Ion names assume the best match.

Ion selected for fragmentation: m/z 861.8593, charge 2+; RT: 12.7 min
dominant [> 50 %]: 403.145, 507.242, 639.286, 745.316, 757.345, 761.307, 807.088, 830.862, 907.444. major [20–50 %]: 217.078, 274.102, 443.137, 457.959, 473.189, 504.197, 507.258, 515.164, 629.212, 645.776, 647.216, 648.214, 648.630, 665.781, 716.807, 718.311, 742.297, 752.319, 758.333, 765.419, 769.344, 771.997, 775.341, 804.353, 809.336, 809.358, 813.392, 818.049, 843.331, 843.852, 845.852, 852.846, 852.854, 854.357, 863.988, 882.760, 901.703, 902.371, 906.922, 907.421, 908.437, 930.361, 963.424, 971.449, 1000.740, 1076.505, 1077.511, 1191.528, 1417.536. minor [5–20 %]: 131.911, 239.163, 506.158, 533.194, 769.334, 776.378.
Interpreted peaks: y5 at 507.242 | y7 +HM at 775.341 | y9 +TS at 963.424 | y10 +L at 1076.505 | y11 +D at 1191.528 | y13^2+ +DE at 718.311 | y15^2+ +AT at 804.353 | b4 at 403.145 | b6 +ED at 647.216 | b15^2+ at 809.336 | y2-H2O at 217.078 | y3-H2O at 274.102 | b6-H2O at 629.212 | b7-H2O at 742.297 | b8-H2O at 843.331 | b9-H2O at 930.361 | precursor-H2O^2+ at 852.854 | internal DEDL at 473.189 | y10 isotope at 1077.511
Top hit: DATDEDLTSHMKSGES
Match confidence: 99%
Theoretical neutral mass: 1721.7050 Da
Share of listed intensity explained: 29%
Protein match: Osteopontin (Spp1, P10923)
Neutral mass: 1721.704 Da

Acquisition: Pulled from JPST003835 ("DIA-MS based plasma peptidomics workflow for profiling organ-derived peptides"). Derived from Mus musculus. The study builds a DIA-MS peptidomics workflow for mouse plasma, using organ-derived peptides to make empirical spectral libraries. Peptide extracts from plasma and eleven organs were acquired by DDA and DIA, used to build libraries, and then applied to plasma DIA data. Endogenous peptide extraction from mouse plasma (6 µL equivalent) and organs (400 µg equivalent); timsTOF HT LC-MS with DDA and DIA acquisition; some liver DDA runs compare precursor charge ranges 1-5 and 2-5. The sample: material: plasma; extract: endogenous peptide extract. Was there a digestion step? No, the peptides were measured without protease treatment. What were the spectra measured on? timsTOF HT.